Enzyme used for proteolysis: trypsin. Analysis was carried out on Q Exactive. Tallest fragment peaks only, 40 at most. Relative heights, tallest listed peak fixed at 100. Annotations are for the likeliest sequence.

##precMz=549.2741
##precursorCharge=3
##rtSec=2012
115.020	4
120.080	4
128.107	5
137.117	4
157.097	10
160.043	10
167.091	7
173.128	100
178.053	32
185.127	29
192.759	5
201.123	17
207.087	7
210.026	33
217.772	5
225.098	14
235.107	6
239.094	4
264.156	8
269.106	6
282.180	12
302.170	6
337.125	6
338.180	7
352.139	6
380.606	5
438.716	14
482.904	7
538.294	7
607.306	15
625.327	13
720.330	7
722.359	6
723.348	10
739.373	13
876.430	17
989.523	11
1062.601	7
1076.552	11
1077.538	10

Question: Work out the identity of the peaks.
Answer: y1 +R[Label:13C(6)15N(4)] 185.127 | y2 +P 282.180 | y4 +QQ 538.294 | y5 +S 625.327 | y6 +N 739.373 | y7 +H 876.430 | y7^2 438.716 | y8 +I 989.523 | y9 +S 1076.552 | y10^2 +H 607.306 | y12^2 +TM 723.348 | b2 +SL 201.123 | b3 +T 302.170 | a2 173.128 | internal-HS-H2O 207.087 | internal-HS 225.098 | internal-MH 269.106 | internal-HSI 338.180

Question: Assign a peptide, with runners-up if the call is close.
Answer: SLTMHSIHNSQQPR[Label:13C(6)15N(4)]
Confidence: confident, 99%

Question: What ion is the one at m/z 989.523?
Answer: It is y8 at m/z 989.523: the last 8 residues (IHNSQQPR), charge 1+.